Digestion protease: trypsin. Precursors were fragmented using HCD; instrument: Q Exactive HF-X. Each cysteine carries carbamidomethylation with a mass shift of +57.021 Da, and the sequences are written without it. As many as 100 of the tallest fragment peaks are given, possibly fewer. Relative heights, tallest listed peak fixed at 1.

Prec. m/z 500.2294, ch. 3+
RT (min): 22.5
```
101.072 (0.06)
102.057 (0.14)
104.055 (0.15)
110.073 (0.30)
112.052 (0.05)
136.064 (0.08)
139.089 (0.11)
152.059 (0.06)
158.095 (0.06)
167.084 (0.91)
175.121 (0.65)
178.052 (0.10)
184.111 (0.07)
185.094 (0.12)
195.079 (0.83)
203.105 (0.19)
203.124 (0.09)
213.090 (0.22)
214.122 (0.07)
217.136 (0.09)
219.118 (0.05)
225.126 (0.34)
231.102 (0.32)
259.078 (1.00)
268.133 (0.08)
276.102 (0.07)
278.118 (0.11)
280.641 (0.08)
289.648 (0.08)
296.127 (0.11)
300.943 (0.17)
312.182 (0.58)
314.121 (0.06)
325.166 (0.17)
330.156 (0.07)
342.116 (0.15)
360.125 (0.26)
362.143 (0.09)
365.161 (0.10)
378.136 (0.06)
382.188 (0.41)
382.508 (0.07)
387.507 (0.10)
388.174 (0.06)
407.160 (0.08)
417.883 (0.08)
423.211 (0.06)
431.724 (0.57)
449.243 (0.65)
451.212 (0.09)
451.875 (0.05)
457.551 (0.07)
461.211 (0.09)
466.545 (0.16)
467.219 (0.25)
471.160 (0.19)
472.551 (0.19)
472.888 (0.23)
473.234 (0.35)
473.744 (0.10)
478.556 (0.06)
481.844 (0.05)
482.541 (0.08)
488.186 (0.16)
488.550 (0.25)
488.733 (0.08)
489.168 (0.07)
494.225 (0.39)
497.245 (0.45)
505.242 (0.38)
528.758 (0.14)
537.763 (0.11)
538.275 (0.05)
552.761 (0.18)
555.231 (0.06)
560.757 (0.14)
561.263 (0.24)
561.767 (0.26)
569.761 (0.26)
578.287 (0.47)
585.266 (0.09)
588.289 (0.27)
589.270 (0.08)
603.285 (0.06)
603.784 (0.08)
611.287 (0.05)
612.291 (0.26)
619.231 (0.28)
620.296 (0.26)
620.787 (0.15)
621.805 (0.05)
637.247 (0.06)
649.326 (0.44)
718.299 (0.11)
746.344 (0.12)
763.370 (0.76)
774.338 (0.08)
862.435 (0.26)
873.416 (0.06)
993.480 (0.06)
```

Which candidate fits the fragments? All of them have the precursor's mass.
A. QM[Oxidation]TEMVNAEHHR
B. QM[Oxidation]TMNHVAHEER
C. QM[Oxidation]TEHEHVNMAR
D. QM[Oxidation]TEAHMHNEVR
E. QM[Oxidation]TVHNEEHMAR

Option A. b and y ions matched: 17 for A, 4 for B, 6 for C, 6 for D and 4 for E.

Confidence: firm, 99%
Interpreted peaks: a1 at 101.072; immonium E at 102.057; immonium M at 104.055; immonium H at 110.073; y1-NH3 at 158.095; y1 at 175.121; internal-TE-CO at 203.105; internal-TE-H2O at 213.090; internal-VN at 214.122; y3 2+ at 225.126; internal-TE at 231.102; b2-NH3 at 259.078; b2 at 276.102; y4-H2O 2+ at 280.641; y4 2+ at 289.648; y2 at 312.182; y5 2+ at 325.166; b3-NH3 at 360.125; internal-TEM at 362.143; internal-M[Oxidation]TE at 378.136; y6 2+ at 382.188; y7-NH3 2+ at 423.211; y7 2+ at 431.724; y3 at 449.243; internal-TEMV at 461.211; b4-H2O at 488.186; y8-NH3 2+ at 488.733; b4-NH3 at 489.168; precursor-H2O 3+ at 494.225; y8 2+ at 497.245; y9-H2O 2+ at 552.761; y4-NH3 at 561.263; y9 2+ at 561.767; y4 at 578.287; y10-H2O 2+ at 603.285; y10-H2O 2+ isotope at 603.784; y10 2+ at 612.291; b5-H2O at 619.231; y5 at 649.326; b6-H2O at 718.299; y6-NH3 at 746.344; y6 at 763.370; y7 at 862.435; y8 at 993.480